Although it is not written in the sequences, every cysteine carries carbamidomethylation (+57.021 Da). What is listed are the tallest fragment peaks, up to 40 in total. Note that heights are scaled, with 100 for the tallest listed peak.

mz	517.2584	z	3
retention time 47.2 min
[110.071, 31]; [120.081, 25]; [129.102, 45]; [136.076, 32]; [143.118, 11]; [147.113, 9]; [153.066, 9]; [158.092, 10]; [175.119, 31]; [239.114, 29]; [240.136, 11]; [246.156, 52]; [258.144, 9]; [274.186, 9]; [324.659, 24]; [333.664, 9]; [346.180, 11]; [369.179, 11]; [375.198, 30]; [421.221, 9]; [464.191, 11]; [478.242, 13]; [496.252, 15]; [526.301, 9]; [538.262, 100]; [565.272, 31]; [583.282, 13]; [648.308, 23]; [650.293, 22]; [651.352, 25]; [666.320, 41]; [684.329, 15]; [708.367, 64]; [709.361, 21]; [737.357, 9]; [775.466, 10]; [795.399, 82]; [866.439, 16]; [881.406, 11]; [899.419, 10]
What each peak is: {"175.119": "y1", "246.156": "y2", "375.198": "y3", "538.262": "y4", "651.352": "y5", "708.367": "y6", "795.399": "y7", "866.439": "y8", "239.114": "b2", "496.252": "b5", "583.282": "b6", "684.329": "b7", "899.419": "b10", "158.092": "y1-NH3", "421.221": "b4-H2O", "478.242": "b5-H2O", "565.272": "b6-H2O", "666.320": "b7-H2O", "333.664": "b7-H2O(2+)", "737.357": "b8-H2O", "369.179": "b8-H2O(2+)", "881.406": "b10-H2O", "240.136": "LSG-H2O internal", "258.144": "LSG internal", "110.071": "imm H", "136.076": "imm Y"}
Top candidate: HTLSGSTASGLYEAR 99%
Modifications: none; Molecular formula: C65H104N20O24; Theoretical neutral mass: 1548.7532 Da; Explained intensity: 75%; Observed mass: 1548.753 Da; Order not fixed by the main ion series: H1-T2, L3-G5

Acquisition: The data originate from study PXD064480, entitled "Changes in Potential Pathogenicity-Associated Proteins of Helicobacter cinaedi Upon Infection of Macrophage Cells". Organism(s): Helicobacter cinaedi CCUG 18818 = ATCC BAA-847. Digestion enzyme: trypsin. The peptides were measured on Q Exactive HF.